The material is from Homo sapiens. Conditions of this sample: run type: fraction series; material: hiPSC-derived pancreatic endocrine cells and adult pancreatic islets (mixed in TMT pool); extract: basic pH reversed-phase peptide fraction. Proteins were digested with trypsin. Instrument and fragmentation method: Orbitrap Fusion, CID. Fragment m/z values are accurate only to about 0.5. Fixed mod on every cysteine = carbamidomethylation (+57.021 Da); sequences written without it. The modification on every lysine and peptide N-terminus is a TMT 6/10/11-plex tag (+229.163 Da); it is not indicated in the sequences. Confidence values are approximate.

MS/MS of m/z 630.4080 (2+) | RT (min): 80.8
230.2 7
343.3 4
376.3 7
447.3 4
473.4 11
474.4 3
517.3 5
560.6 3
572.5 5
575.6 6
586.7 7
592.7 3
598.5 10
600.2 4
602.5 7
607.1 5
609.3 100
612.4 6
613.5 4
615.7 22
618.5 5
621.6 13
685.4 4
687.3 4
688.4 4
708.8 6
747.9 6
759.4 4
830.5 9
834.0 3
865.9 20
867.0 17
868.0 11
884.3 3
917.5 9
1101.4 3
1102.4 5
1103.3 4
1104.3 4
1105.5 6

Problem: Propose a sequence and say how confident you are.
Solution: LSAALQAK [almost certain, 99%]

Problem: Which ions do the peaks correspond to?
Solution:
mz,ion
343.3,b(1)
376.3,y(1)
447.3,y(2)
473.4,a(3)
572.5,b(4)
575.6,y(3)
621.6,p-H2O++
685.4,b(5)
688.4,y(4)
759.4,y(5)
830.5,y(6)
917.5,y(7)

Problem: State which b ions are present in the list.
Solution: b1, b4 and b5.